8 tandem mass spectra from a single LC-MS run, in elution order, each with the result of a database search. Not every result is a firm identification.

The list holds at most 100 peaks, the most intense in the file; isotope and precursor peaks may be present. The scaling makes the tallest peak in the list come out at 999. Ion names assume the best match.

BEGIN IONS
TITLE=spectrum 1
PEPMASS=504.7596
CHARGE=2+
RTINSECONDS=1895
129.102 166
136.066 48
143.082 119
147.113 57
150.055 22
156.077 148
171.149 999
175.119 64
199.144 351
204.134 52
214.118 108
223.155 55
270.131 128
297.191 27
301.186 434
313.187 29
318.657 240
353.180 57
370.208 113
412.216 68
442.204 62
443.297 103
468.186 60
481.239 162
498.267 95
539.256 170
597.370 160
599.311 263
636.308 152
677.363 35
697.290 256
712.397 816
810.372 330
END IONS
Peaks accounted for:
y1 +K	147.113
y2 +G	204.134
y3 +P	301.186
y4 +S(ph)	468.186
y6 +TQ	697.290
y7 +I	810.372
b2 +VV	199.144
y1-H2O	129.102
y4-H3PO4	370.208
y5-H3PO4	498.267
y6-H3PO4	599.311
y7-H3PO4	712.397
a2	171.149
Suggested sequence: VVITQS(ph)PGK (prob. 99%)
Modifications: phosphorylation on S6 | Neutral mass: 1007.505 Da | Residues the ladder does not order: T4-Q5

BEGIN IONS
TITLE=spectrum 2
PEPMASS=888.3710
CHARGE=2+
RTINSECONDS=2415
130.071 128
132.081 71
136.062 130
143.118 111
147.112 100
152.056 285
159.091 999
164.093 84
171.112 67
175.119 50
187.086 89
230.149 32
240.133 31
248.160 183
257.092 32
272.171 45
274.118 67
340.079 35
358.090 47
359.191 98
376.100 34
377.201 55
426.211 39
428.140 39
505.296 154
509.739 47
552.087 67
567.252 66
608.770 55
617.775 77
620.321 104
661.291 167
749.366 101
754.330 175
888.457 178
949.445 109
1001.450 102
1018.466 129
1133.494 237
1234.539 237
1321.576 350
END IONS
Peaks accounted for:
y1 +K	147.112
y2 +T	248.160
y3 +E	377.201
y4 +K	505.296
y5 +D	620.321
y6 +E	749.366
y8 +AE	949.445
b2 +GL	171.112
y2-H2O	230.149
y3-H2O	359.191
y9-H3PO4	1018.466
y9-H3PO4++	509.739
y10-H3PO4	1133.494
y10-H3PO4++	567.252
y11-H3PO4	1234.539
y11-H3PO4++	617.775
y12-H3PO4	1321.576
y12-H3PO4++	661.291
y13-H3PO4++	754.330
b4-H2O	426.211
a2	143.118
int WS	274.118
imm. W	159.091
Suggested sequence: GLWSTDS(ph)AEEDKETK (prob. 99%)
Modifications: phosphorylation on S7 | Organism: Homo sapiens | Neutral mass: 1774.727 Da | Residues the ladder does not order: G1-L2, W3-S7, A8-E9

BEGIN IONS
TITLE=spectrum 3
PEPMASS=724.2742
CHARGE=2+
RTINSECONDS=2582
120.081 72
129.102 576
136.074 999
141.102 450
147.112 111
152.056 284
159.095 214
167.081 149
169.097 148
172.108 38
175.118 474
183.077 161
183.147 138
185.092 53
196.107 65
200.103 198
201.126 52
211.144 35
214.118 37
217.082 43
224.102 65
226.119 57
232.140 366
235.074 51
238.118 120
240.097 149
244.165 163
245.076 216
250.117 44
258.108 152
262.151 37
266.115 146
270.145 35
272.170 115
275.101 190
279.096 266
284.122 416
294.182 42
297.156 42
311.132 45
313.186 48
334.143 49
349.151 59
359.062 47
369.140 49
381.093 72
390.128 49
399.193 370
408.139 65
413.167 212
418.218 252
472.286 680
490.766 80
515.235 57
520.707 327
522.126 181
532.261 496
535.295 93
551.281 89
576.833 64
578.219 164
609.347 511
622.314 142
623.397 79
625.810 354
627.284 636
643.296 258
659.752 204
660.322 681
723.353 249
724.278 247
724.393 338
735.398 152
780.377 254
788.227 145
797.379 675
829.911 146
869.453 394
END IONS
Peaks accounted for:
y1 +R	175.118
y2 +G	232.140
y3 +W	418.218
y4 +N	532.261
y5 +Q	660.322
y6 +H	797.379
y6++	399.193
y7++ +Y(ph)	520.707
y8++ +D	578.219
y9++ +Y	659.752
b3 +(ac)-SYD	408.139
b5 +Y(ph)H	788.227
y4-NH3	515.235
y5-NH3	643.296
b2-H2O	275.101
b3-H2O	390.128
prec++	724.278
int YDY(ph)	522.126
imm. Y	136.074
Suggested sequence: (ac)-SYDY(ph)HQNWGR (prob. 99%)
Modifications: acetylation on the N-terminus and phosphorylation on Y4 | Organism: Homo sapiens | Neutral mass: 1446.534 Da | Residues the ladder does not order: none

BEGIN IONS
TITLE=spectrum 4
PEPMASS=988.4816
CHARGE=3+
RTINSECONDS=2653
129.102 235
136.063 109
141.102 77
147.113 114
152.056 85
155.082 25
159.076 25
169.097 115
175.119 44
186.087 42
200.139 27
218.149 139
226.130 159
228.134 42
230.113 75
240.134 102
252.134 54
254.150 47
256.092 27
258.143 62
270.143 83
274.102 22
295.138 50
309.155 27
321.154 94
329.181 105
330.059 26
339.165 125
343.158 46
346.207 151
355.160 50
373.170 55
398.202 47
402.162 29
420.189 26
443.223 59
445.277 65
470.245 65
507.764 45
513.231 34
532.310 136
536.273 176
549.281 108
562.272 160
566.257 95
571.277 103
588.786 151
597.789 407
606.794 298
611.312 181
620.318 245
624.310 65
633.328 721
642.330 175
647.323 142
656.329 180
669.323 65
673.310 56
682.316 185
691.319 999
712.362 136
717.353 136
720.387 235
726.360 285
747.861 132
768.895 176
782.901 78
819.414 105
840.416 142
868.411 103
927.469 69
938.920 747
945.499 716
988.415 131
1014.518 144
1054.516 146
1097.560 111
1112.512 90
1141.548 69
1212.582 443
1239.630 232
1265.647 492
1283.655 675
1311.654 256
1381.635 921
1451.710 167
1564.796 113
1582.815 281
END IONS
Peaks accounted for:
y1 +K	147.113
y2 +A	218.149
y3 +Q	346.207
y4 +V	445.277
y5 +S	532.310
y7 +ST	720.387
y9 +PQ	945.499
y13	1381.635
y13++	691.319
y14++ +L	747.861
b4	443.223
b6 +PA	611.312
b7 +T	712.362
b8 +Q	840.416
b9++ +V	470.245
b10 +D	1054.516
b11 +S	1141.548
b11++	571.277
b12 +A	1212.582
b12++	606.794
b13 +V	1311.654
b13++	656.329
b16 +GTL	1582.815
y1-H2O	129.102
y2-H2O	200.139
y3-NH3	329.181
y5-NH3++	258.143
y10-H3PO4	1014.518
y10-H3PO4++	507.764
y13-H3PO4	1283.655
y13-H3PO4++	642.330
y13-H2O++	682.316
b2-NH3	240.134
b11-H2O++	562.272
b12-H2O++	597.789
b13-H2O++	647.323
b15-H2O	1451.710
b15-H2O++	726.360
b16-H2O	1564.796
b16-H2O++	782.901
int PA-CO	141.102
int GP	155.082
int SA	159.076
int PA	169.097
int QV	228.134
int TQ	230.113
int PAT-H2O	252.134
int DSA-H2O	256.092
int PAT	270.143
int DSA	274.102
int QVD	343.158
int EGPA	355.160
int VDSA	373.170
int PATQ	398.202
Suggested sequence: KQEGPATQVDSAVGTLPATS(ph)PQSTSVQAK (prob. 99%)
Modifications: phosphorylation on S20 | Organism: Homo sapiens | Neutral mass: 2962.423 Da | Residues the ladder does not order: K1-G4, P5-A6, G14-T15, P17-S20, P21-Q22, S23-T24

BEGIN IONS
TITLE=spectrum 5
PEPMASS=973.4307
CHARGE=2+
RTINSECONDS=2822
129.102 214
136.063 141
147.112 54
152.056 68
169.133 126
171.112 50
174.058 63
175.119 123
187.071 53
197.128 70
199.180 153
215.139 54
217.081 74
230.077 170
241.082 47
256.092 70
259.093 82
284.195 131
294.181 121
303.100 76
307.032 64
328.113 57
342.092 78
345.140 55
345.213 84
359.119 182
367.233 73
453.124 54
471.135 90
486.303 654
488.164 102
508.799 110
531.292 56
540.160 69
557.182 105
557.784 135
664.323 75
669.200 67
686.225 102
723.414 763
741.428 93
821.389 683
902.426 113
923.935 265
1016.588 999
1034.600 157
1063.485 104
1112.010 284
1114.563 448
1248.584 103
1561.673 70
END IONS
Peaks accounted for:
y1 +R	175.119
y4 +PTL	486.303
y7 +PGT(ph)	821.389
y10 +PPV	1114.563
y10++	557.784
b2 +DN	230.077
b3 +E	359.119
b4 +E	488.164
y7-H3PO4	723.414
y10-H3PO4	1016.588
y10-H3PO4++	508.799
b3-NH3	342.092
b4-NH3	471.135
b5-H2O	557.182
b6-H2O	686.225
int PV-CO	169.133
int PV	197.128
int TL	215.139
int ES	217.081
int EE-H2O	241.082
int EE	259.093
int PPV	294.181
int SEQ	345.140
Suggested sequence: DNEESEQPPVPGT(ph)PTLR (prob. 90%)
Modifications: phosphorylation on T13 | Organism: Homo sapiens | Neutral mass: 1944.847 Da | Residues the ladder does not order: D1-N2, S5-Q7, P8-V10, P11-T13, P14-L16

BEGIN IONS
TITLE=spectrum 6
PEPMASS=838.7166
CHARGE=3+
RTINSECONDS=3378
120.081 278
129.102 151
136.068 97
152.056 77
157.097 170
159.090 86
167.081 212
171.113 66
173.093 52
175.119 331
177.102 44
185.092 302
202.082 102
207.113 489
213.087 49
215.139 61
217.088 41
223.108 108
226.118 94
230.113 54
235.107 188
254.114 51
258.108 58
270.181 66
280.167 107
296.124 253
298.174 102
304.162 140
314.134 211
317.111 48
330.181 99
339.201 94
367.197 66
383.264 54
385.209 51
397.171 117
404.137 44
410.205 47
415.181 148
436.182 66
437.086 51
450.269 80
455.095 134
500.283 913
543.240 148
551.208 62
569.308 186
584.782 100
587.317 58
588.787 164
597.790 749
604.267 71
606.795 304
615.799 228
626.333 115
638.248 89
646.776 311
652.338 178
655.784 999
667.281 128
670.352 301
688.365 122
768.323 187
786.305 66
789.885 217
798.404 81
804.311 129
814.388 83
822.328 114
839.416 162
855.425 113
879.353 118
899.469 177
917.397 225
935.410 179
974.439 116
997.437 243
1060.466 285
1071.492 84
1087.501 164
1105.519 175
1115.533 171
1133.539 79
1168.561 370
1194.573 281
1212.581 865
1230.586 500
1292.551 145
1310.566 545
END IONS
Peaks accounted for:
y1 +R	175.119
y2 +E	304.162
y4 +PV	500.283
y5 +S(ph)	667.281
y6 +T	768.323
y8 +TQ	997.437
y11 +PSE	1310.566
y11++	655.784
b2 +SF	235.107
b4 +NS	436.182
b5 +D	551.208
b6 +S	638.248
b8 +PS	822.328
b9 +I	935.410
b11 +IG	1105.519
y5-H3PO4	569.308
y6-H3PO4	670.352
y7-H3PO4	798.404
y7-NH3	879.353
y8-H3PO4	899.469
y10-H3PO4	1115.533
y11-H3PO4	1212.581
y11-H2O	1292.551
y11-H3PO4++	606.795
y11-H2O++	646.776
b8-H2O	804.311
b9-H2O	917.397
b11-H2O	1087.501
a2	207.113
int GV-CO	129.102
int GV	157.097
int SP-H2O	167.081
int IG	171.113
int SP	185.092
int NS	202.082
int TQ	230.113
int IGV	270.181
int PSI-H2O	280.167
int PSE-H2O	296.124
int PSI	298.174
int PSE	314.134
int NSD	317.111
int IIGV	383.264
int SPSI	385.209
int PSET	415.181
int PSETQ	543.240
imm. F	120.081
Suggested sequence: SFNSDSPSIIGVPSETQTS(ph)PVER (prob. 95%)
Modifications: phosphorylation on S19 | Organism: Homo sapiens | Neutral mass: 2513.128 Da | Residues the ladder does not order: S1-F2, N3-S4, P7-S8, I10-G11, P13-E15, T16-Q17, P20-V21

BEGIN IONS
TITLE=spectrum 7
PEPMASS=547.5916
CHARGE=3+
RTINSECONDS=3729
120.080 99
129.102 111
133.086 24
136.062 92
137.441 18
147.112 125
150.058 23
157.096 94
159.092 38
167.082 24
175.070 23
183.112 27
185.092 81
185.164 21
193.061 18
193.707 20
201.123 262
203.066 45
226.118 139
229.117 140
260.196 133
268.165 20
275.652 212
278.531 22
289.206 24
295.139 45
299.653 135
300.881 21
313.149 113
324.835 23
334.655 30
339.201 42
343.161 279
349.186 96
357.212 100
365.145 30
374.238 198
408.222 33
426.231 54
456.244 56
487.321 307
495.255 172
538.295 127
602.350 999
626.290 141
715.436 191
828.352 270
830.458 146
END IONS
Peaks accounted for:
y1 +K	147.112
y2 +L	260.196
y3 +N	374.238
y4 +L	487.321
y5 +D	602.350
y6 +I	715.436
y7 +D	830.458
b2 +SP	185.092
b3 +Q	313.149
b4 +I	426.231
y1-H2O	129.102
y3-NH3	357.212
b2-H2O	167.082
b3-H2O	295.139
b4-H2O	408.222
b5-H3PO4	495.255
b6-H3PO4	626.290
b8-H3PO4	828.352
a2	157.096
int SD-CO	175.070
int DI-CO	201.123
int SD	203.066
int PQ	226.118
int DI	229.117
int PQI	339.201
int DLN	343.161
int IDLN	456.244
Suggested sequence: SPQIS(ph)MSDIDLNLK (prob. 80%); or SPQISMS(ph)DIDLNLK (prob. 15%)
Organism: Homo sapiens | Neutral mass: 1639.753 Da

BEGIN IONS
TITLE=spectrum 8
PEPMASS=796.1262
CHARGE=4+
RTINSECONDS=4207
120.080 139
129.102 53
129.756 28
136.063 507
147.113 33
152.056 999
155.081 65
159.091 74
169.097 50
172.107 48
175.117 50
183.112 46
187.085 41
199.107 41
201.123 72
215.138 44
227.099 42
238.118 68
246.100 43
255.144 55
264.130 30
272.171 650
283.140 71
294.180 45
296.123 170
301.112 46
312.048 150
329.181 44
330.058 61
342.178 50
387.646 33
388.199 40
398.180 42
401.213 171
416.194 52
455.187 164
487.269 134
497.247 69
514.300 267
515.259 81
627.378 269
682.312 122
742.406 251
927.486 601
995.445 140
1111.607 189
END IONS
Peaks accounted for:
y1 +R	175.117
y2 +P	272.171
y3 +E	401.213
y4 +L	514.300
y5 +L	627.378
y6 +D	742.406
y8 +GQ	927.486
y10 +AL	1111.607
b2 +VT	201.123
b4 +AG	329.181
b5 +W	515.259
y2-NH3	255.144
b2-H2O	183.112
b5-H2O	497.247
int PG	155.081
int PA	169.097
int PGQ	283.140
int QGD	301.112
int TAGW	416.194
int PGQGD	455.187
imm. W	159.091
Suggested sequence: VTAGWPSEPGQGDLNPES(ph)PAALGQDLLEPR (prob. 70%); or VTAGWPS(ph)EPGQGDLNPESPAALGQDLLEPR (prob. 20%)
Organism: Homo sapiens | Neutral mass: 3180.476 Da

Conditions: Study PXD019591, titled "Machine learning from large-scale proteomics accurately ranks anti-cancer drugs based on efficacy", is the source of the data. The sample was taken from Homo sapiens. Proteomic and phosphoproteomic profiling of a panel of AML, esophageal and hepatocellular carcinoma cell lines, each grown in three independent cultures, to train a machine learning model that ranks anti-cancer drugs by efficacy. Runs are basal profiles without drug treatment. enzyme=trypsin. Acquired on Q Exactive Plus.